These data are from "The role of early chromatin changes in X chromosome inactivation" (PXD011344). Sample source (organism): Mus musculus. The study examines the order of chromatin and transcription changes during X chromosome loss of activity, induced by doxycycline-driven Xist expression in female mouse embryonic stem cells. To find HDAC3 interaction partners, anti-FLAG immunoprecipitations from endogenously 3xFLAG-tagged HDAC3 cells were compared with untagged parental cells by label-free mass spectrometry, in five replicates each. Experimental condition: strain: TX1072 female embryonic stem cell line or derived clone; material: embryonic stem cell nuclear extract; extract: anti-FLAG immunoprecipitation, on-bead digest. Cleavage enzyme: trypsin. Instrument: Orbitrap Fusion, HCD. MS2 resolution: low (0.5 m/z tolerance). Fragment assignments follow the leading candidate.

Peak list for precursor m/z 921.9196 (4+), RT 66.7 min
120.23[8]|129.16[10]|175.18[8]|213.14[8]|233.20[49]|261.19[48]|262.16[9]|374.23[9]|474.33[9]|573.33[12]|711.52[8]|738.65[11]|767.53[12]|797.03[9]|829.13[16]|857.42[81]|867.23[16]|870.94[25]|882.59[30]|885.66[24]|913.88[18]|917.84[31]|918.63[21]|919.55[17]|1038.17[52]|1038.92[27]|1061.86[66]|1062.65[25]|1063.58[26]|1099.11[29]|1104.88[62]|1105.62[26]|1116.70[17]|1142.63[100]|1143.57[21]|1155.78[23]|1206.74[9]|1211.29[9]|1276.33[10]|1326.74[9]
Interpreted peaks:
120.23,imm(F)
175.18,y(1)
233.20,a(2)
261.19,b(2)
374.23,b(3)
474.33,y(4)
573.33,y(5)
767.53,y(7)
857.42,b(23)^3
867.23,y(16)^2
882.59,y(8)
917.84,prec-H2O^4
1038.17,y(28)^3 or b(28)^3
1061.86,y(29)^3
1104.88,y(30)^3
1116.70,y(10)
1142.63,y(31)^3
1276.33,b(23)-H2O^2
Leading candidate: FLLEAGADQEHKTDEMHTALMEACMDGHVEVAR - strong, 90%
Mods: none
Molecular formula: C154H242N44O53S4
Calculated monoisotopic mass: 3683.6477 Da
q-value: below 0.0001
Order not shown by the fragments: F1-L2, A5-H17, T18-A23, C24-M25, G27-H28, E30-A32